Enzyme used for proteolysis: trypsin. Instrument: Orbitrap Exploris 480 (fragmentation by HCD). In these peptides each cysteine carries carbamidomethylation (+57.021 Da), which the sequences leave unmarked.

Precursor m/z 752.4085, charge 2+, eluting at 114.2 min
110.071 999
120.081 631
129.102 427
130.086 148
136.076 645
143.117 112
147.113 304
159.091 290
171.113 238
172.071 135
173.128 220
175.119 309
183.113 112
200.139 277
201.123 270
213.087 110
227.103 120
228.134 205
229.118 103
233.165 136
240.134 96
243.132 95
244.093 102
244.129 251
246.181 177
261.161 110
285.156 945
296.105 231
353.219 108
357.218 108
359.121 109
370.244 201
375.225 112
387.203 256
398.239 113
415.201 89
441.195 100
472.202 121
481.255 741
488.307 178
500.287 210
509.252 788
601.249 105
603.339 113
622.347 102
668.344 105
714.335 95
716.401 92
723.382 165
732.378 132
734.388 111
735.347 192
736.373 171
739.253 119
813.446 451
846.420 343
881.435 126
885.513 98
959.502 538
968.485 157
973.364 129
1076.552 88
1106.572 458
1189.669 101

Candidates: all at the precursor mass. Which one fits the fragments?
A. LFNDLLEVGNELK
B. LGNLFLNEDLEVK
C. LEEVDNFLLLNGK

B: LGNLFLNEDLEVK. The number of matched b and y ions is 3 for A, 12 for B and 2 for C.

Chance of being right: 99%
Matched peaks: 120.081 = Imm-F | 129.102 = y(1)-H2O | 130.086 = y(1)-NH3 | 143.117 = a(2) | 147.113 = y(1) | 171.113 = b(2) | 246.181 = y(2) | 285.156 = b(3) | 359.121 = int NED | 370.244 = a(4) | 375.225 = y(3) | 398.239 = b(4) | 415.201 = y(7)-NH3(2+) | 472.202 = int LNED | 488.307 = y(4) | 603.339 = y(5) | 732.378 = y(6) | 846.420 = y(7) | 959.502 = y(8) | 1106.572 = y(9)